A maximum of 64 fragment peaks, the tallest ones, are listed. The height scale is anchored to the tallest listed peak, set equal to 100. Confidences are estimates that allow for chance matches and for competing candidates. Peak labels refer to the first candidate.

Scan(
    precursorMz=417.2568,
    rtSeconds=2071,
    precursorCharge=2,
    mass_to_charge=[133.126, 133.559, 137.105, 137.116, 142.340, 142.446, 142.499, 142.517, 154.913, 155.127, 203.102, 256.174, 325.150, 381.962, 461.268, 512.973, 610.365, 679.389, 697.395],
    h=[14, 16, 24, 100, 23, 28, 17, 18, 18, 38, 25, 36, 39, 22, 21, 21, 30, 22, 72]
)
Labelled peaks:
y1 155.127
y2 256.174
y6 610.365
y7 697.395
b7 679.389
y1-H2O 137.116
Proposed peptides: {"K(+8.01)SGPTVTK(+8.01)": 0.99}
Error: +0.2 ppm; Matched intensity: 51%; Backbone bonds with an ion: 4 of 7; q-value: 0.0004; Source protein: Probable ATP-dependent RNA helicase DDX46 (DDX46, Q7L014); Measured neutral mass: 832.499 Da; Stretches of unproven order: G3-V6

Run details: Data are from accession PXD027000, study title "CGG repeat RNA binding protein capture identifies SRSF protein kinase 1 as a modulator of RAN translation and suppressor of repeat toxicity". Taxonomy: Homo sapiens. The sample: strain: HEK293T; material: cells; extract: FLAG pull-down of PP7-tagged RNA. Protein cleavage by trypsin. The instrument was Orbitrap Fusion, and the fragmentation method was HCD.